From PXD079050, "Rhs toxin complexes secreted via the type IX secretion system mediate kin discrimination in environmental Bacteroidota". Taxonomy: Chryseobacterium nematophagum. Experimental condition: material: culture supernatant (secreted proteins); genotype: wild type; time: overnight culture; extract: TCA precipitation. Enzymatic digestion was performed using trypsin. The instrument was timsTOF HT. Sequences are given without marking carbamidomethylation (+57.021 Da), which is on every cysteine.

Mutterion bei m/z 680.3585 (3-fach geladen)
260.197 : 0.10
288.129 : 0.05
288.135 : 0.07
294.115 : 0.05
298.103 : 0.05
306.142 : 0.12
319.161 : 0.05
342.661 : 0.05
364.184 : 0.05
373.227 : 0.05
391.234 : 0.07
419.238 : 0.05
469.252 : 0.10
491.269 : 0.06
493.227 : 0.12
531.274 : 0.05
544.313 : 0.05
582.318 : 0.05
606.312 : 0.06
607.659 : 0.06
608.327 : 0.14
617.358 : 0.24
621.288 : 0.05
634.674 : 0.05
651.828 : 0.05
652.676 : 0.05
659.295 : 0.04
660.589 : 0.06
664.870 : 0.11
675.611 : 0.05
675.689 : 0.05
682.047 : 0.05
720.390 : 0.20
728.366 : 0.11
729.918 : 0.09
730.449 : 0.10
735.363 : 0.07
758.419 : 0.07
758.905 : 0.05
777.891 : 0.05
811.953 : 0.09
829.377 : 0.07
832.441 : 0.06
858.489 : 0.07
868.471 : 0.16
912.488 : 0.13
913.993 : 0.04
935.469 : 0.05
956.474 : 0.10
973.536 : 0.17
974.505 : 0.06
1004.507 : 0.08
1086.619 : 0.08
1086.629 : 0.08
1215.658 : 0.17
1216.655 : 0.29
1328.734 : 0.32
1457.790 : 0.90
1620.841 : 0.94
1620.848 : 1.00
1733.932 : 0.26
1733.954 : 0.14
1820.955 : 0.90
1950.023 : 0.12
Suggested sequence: AFSLYELELDQIKNDLK (0.99)
Elemental formula: C93H147N21O30
Theoretical neutral mass: 2038.0623 Da
Mass error: -4.2 ppm
Share of listed intensity explained: 58%
Bond coverage: 12 of 16
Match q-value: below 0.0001
Order not shown by the fragments: A1-F2, K13-D15, L16-K17
Peak labels: 1620.848 -> y13; 1820.955 -> y15; 1457.790 -> y12; 1328.734 -> y11; 1733.932 -> y14; 617.358 -> y5; 720.390 -> y12-H2O²⁺; 973.536 -> y8; 1215.658 -> y10; 608.327 -> y10²⁺; 306.142 -> b3; 493.227 -> internal SLYE; 1950.023 -> y16-H2O; 664.870 -> y11²⁺; 730.449 -> y6; 260.197 -> y2; 1086.619 -> y9; 858.489 -> y7; 288.135 -> b3-H2O; 607.659 -> y15³⁺; 935.469 -> b8-H2O; 364.184 -> internal SLY